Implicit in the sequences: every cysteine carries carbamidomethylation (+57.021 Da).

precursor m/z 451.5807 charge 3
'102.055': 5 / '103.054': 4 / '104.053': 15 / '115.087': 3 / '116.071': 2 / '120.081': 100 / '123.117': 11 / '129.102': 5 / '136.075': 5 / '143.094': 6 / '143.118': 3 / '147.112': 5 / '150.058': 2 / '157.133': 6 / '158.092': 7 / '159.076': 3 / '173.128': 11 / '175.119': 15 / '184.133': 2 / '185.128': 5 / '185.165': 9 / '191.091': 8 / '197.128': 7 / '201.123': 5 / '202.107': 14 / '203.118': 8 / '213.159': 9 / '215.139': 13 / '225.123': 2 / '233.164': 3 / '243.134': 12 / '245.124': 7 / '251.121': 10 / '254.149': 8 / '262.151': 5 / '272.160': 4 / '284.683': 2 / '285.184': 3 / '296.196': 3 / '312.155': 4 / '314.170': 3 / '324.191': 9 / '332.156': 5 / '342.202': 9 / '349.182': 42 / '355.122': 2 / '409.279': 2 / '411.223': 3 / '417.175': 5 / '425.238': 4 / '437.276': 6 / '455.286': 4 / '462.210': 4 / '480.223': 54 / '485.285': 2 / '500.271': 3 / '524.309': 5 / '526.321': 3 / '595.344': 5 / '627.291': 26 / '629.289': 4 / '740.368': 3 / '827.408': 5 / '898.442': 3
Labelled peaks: 175.12 y1 +R; 262.15 y2 +S; 349.18 y3 +S; 480.22 y4 +M; 627.29 y5 +F; 740.37 y6 +L; 827.41 y7 +S; 898.44 y8 +A; 243.13 b2 +EL; 342.20 b3 +V; 455.29 b4 +L; 526.32 b5 +A; 158.09 y1-NH3; 245.12 y2-NH3; 332.16 y3-NH3; 462.21 y4-H2O; 225.12 b2-H2O; 324.19 b3-H2O; 437.28 b4-H2O; 595.34 b6-H2O; 102.06 a1; 215.14 a2; 157.13 internal LA-CO; 159.08 internal AS; 173.13 internal SL-CO; 185.13 internal LA; 185.17 internal LV-CO; 201.12 internal SL; 213.16 internal LV; 254.15 internal LAS-H2O; 272.16 internal LAS; 104.05 M immonium; 120.08 F immonium
Rank 1: ELVLASLFMSSR
Confidence: 0.99
Also possible: none close
Molecular formula: C60H101N15O18S | Precursor error: +2.4 ppm | Intensity explained: 75% | Backbone bonds with an ion: 10 of 11 | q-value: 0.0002 | Organism: Acetivibrio thermocellus | Neutral mass: 1351.720 Da | Stretches of unproven order: E1-L2

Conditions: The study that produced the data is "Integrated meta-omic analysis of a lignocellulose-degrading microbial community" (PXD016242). Sample details: organism: SEM1b microbial consortium (Ruminiclostridium thermocellum, Coprothermobacter proteolyticus, Methanothermobacter thermautotrophicus and others); material: cells from culture; medium: spruce cellulose medium; time: 18 h. Digested with trypsin. Data were collected with HCD fragmentation on Q Exactive.